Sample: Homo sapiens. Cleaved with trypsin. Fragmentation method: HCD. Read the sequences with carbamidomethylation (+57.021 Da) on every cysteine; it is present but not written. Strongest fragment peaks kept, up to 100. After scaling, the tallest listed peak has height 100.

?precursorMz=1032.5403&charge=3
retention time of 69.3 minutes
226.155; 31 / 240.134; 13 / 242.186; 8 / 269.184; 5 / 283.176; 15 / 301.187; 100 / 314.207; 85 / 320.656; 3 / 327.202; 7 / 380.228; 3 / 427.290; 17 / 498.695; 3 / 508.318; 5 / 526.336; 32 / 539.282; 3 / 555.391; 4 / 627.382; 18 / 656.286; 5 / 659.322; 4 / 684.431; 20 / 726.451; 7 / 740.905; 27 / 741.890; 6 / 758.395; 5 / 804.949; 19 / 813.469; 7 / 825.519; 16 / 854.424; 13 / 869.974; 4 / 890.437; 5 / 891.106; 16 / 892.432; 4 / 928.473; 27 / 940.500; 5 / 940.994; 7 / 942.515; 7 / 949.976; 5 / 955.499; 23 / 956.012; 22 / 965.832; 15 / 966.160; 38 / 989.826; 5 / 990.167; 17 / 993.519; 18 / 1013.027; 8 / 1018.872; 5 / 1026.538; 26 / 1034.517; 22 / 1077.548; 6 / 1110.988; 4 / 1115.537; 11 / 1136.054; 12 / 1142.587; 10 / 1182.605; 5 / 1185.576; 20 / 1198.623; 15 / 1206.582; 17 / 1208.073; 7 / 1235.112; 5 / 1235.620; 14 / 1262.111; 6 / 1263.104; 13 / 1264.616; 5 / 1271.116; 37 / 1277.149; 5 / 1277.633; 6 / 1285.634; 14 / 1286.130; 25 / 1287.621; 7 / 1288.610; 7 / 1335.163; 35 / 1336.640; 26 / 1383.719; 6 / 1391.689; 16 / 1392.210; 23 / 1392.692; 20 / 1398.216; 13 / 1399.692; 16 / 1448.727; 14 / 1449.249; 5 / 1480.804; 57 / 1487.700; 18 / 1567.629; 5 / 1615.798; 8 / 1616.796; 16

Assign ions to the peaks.
y3 +PGK = 301.187, y5 +PK = 526.336, y6 +T = 627.382, y7 +V = 726.451, y8 +V = 825.519, y11 +EED = 1198.623, y14 +PGK = 1480.804, y14++ = 740.905, y15++ +K = 804.949, y18++ +TAE = 955.499, y19++ +D = 1013.027, y20++ +E = 1077.548, y22++ +EE = 1206.582, y23++ +E = 1271.116, y24++ +K = 1335.163, y25++ +I = 1391.689, y26+++ +I = 965.832, b3 +TVI = 314.207, b4 +I = 427.290, b5 +K = 555.391, b6 +E = 684.431, b7 +E = 813.469, b8 +E = 942.515, b11 +EDT = 1287.621, b13 +AE = 1487.700, b14 +K = 1615.798, b20++ = 1136.054, b21++ +V = 1185.576, b22++ +V = 1235.112, b23++ +T = 1285.634, b25++ +PK = 1398.216, y3-H2O = 283.176, y23-H2O++ = 1262.111, b17-H2O++ = 940.500, b17-NH3++ = 940.994, b23-NH3++ = 1277.149, precursor-H2O+++ = 1026.538, internal KP = 226.155, internal IK = 242.186, internal TPK = 327.202, internal PKPG = 380.228, internal PGKEED = 656.286, y26+++ isotope = 966.160, b22++ isotope = 1235.620, b23++ isotope = 1286.130

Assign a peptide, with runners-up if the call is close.
TVIIKEEEEDTAEKPGKEEDVVTPKPGK
Probability correct: 99%